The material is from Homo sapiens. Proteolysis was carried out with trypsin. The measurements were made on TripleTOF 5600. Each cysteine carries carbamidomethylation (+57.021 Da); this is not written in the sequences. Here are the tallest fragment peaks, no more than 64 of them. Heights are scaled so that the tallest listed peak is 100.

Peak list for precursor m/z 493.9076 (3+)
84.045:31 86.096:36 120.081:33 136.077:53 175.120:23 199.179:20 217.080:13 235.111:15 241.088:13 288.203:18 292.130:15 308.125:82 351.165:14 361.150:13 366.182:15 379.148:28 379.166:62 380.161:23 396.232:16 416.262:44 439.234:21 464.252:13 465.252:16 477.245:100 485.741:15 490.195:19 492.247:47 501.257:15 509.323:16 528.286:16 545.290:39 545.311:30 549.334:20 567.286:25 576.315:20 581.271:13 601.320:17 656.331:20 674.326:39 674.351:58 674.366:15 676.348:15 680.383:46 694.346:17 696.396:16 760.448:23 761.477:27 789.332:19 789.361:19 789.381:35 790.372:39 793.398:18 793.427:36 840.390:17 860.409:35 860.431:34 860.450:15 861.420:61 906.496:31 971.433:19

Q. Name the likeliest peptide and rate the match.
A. SGYAIQADEEQLR [0.99]

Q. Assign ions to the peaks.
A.
175.120: y(1)
288.203: y(2)
416.262: y(3)
545.311: y(4)
674.351: y(5)
789.381: y(6)
860.409: y(7)
308.125: b(3)
379.166: b(4)
492.247: b(5)
528.286: y(4)-NH3
656.331: y(5)-H2O
971.433: y(8)-NH3
485.741: y(8)-H2O^2+
361.150: b(4)-H2O
674.326: b(7)-NH3
789.332: b(8)-NH3
351.165: a(4)
464.252: a(5)
292.130: internal GYA
84.045: imm(E-H2O)
86.096: imm(L/I)
136.077: imm(Y)

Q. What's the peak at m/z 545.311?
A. Peak m/z 545.311 -> y(4): the last 4 residues (EQLR), charge 1+.

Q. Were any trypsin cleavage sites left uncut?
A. No missed cleavages.